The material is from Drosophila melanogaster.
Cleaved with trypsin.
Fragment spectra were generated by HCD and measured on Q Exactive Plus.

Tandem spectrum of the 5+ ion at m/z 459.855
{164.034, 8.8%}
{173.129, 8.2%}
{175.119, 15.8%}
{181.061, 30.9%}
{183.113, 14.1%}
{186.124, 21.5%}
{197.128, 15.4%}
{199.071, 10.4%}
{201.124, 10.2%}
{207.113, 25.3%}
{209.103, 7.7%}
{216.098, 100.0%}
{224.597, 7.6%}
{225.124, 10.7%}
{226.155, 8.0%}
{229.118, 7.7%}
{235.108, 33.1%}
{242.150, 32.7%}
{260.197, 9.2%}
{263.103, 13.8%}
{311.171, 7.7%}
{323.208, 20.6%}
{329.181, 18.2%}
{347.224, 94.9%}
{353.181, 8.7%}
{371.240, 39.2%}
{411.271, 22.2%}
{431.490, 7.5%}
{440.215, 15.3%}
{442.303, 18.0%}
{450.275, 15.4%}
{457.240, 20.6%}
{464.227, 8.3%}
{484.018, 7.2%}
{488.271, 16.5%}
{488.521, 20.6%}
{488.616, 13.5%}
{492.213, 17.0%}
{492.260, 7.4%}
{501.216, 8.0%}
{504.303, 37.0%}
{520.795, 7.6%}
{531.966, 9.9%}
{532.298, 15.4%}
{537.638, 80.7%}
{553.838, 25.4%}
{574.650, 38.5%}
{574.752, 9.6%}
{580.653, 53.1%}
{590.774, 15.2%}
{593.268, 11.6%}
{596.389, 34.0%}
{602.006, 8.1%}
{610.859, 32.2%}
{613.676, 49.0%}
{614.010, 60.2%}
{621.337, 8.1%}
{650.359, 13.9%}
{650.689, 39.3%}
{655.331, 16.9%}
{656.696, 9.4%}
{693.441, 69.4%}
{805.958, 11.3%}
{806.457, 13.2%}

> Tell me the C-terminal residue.
R, arginine.

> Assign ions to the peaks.
175.119 y1+ +R, 371.240 y3+ +PV, 186.124 y3++, 596.389 y5+ +PK, 693.441 y6+ +P, 347.224 y6++, 411.271 y7++ +K, 504.303 y9++ +GE, 553.838 y10++ +V, 610.859 y11++ +N, 450.275 y12+++ +K, 488.616 y13+++ +D, 805.958 y14++ +F, 537.638 y14+++, 580.653 y15+++ +E, 613.676 y16+++ +V, 216.098 b2+ +SQ, 329.181 b3+ +I, 457.240 b4+ +Q, 199.071 b2-NH3+, 311.171 b3-H2O+, 440.215 b4-NH3+, 197.128 int PV, 201.124 int VE-CO, 226.155 int KP, 229.118 int VE, 235.108 int FD-CO, 242.150 int QI, 263.103 int FD, 323.208 int KPP, 614.010 y16+++ M+1, 806.457 y14++ M+1

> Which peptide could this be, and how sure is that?
SQIQVEFDKNVGEKPPKPVR, 0.99

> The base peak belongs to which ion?
The signal at m/z 216.098 corresponds to b2+, namely the first 2 residues (SQ), charge 1+.

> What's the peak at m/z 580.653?
The peak at m/z 580.653 comes from y15+++, that is, the last 15 residues (EFDKNVGEKPPKPVR), charge 3+.

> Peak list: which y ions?
y1, y3, y5, y6, y7, y9, y10, y11, y12, y13, y14, y15 and y16.

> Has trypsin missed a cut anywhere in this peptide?
1, after K9.